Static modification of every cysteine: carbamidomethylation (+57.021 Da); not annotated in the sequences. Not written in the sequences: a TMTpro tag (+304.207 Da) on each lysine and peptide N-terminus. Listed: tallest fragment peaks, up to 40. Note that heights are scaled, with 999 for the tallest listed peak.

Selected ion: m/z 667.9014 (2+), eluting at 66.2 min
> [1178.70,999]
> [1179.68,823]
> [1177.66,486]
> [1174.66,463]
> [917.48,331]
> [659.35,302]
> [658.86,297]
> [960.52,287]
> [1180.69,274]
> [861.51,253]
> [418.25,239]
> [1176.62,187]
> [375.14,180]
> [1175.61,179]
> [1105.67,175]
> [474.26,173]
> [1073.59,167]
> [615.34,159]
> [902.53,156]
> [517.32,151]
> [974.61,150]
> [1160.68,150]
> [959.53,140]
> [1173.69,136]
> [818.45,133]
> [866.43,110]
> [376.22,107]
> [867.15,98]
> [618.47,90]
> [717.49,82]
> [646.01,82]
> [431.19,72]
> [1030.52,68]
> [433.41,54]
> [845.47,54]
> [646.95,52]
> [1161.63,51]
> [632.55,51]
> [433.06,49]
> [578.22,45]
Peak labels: 917.48 (y8), 659.35 (precursor-H2O++), 861.51 (b5), 418.25 (b1), 474.26 (y4), 1073.59 (b7), 517.32 (b2), 974.61 (b6), 1160.68 (b8), 818.45 (y7), 618.47 (b3), 717.49 (y6), 1161.63 (b8 iso1)
First choice: LVTNELVSR
Confidence in the match: 99%
PTMs: only the fixed ones | Formula: C52[13C]7H104N14[15N]2O18 | Calculated mass: 1333.7890 Da | Explained intensity: 28% | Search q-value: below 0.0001

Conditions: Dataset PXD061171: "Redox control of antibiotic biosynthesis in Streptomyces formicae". Sample: Streptomyces formicae. Sample conditions: material: whole-cell biomass; medium: SFM agar; time: 5 days growth. Peptides were produced with trypsin as the protease. For these measurements the instrument was Orbitrap Eclipse and fragmentation was done by CID. Low-resolution MS/MS; allow 0.5 m/z on fragment masses.